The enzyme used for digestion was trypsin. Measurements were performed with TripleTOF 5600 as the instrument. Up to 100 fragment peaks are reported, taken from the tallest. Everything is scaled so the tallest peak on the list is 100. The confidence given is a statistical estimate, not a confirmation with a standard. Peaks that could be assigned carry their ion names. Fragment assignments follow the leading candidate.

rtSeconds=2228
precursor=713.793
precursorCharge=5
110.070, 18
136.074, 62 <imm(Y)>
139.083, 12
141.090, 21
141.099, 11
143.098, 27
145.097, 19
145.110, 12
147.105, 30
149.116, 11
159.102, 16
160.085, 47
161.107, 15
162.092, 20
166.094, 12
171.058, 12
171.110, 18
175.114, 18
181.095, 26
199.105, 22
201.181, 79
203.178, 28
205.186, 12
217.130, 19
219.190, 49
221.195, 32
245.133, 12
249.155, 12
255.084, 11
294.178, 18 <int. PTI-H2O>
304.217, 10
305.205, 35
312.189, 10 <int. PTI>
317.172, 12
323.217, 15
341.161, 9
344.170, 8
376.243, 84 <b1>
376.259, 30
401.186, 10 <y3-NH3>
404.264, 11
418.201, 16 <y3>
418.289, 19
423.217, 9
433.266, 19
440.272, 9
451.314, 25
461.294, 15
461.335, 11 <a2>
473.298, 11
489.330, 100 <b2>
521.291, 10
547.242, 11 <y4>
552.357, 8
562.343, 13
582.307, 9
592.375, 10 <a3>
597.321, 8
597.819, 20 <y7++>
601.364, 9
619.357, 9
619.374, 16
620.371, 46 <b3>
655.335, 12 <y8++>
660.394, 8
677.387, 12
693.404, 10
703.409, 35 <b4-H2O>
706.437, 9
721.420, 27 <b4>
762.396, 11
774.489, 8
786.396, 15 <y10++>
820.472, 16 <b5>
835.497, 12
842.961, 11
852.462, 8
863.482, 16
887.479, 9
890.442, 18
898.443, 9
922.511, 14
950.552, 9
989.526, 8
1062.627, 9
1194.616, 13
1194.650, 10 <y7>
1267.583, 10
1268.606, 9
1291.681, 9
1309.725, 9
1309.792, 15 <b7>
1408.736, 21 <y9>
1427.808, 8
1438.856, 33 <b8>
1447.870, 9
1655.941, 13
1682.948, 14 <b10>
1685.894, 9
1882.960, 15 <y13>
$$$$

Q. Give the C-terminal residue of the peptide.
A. Arginine, i.e. R.

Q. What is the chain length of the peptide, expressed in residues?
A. Its length is 23 residues.

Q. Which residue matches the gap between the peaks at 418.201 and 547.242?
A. Spacing 129.041 -> glutamate (E), residue mass 129.043.

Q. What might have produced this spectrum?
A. (+304.21)-ALMTVGK(+304.21)EPFPTIYVDSQK(+304.21)ENER
Match confidence: 0.99

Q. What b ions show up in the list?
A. b1, b2, b3, b4, b5, b7, b8 and b10.

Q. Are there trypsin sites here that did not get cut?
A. Cleavage did not occur after K7 and K19; the total is 2.

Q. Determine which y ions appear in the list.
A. y3, y4, y7, y8, y9, y10 and y13.

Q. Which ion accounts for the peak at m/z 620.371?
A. Ion: b3. m/z: 620.371. Corresponds to the first 3 residues (ALM), charge 1+.